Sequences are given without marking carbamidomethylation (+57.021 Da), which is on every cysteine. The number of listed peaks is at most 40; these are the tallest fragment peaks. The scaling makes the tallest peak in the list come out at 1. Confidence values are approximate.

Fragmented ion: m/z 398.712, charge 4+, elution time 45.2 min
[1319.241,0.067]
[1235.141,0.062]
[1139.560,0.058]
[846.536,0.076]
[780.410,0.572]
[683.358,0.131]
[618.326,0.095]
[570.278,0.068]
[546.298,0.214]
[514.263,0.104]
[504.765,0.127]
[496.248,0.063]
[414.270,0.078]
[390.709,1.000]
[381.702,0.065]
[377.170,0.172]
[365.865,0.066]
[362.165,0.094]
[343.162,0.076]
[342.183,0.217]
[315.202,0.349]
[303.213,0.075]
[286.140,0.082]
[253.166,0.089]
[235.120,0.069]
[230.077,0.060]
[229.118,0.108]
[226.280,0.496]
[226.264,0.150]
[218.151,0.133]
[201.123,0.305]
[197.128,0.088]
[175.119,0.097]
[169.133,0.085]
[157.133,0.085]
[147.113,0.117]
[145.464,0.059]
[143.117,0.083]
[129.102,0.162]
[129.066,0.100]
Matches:
1. GALDGGLDIPHNEKR: almost certain, 99%
Formula: C67H110N22O23
Calculated monoisotopic mass: 1590.8114 Da
Bond coverage: 8 of 14
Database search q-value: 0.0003
Protein match: Large ribosomal subunit protein uL18 C-terminal eukaryotes domain-containing protein (CHLRE_14g621450v5, A8HP55)
Fragment matches:
[1319.241,0.067] n/a
[1235.141,0.062] n/a
[1139.560,0.058] n/a
[846.536,0.076] n/a
[780.410,0.572] y(6)
[683.358,0.131] y(5)
[618.326,0.095] y(11) 2+
[570.278,0.068] n/a
[546.298,0.214] y(4)
[514.263,0.104] n/a
[504.765,0.127] y(8) 2+
[496.248,0.063] y(8)-NH3 2+
[414.270,0.078] n/a
[390.709,1.000] y(6) 2+
[381.702,0.065] y(6)-H2O 2+
[377.170,0.172] n/a
[365.865,0.066] n/a
[362.165,0.094] n/a
[343.162,0.076] internal-LDGG
[342.183,0.217] y(5) 2+
[315.202,0.349] n/a
[303.213,0.075] y(2)
[286.140,0.082] internal-LDG
[253.166,0.089] n/a
[235.120,0.069] internal-PH
[230.077,0.060] internal-DGG
[229.118,0.108] internal-LD
[226.280,0.496] n/a
[226.264,0.150] n/a
[218.151,0.133] n/a
[201.123,0.305] internal-LD-CO
[197.128,0.088] n/a
[175.119,0.097] y(1)
[169.133,0.085] n/a
[157.133,0.085] n/a
[147.113,0.117] n/a
[145.464,0.059] n/a
[143.117,0.083] n/a
[129.102,0.162] n/a
[129.066,0.100] b(2)

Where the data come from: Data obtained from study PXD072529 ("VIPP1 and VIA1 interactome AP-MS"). The study covers Synechocystis sp. PCC 6803 and Chlamydomonas reinhardtii. Recorded for this sample: extract: co-immunoprecipitation eluate, in-gel trypsin digest. Enzyme: trypsin. These are HCD spectra.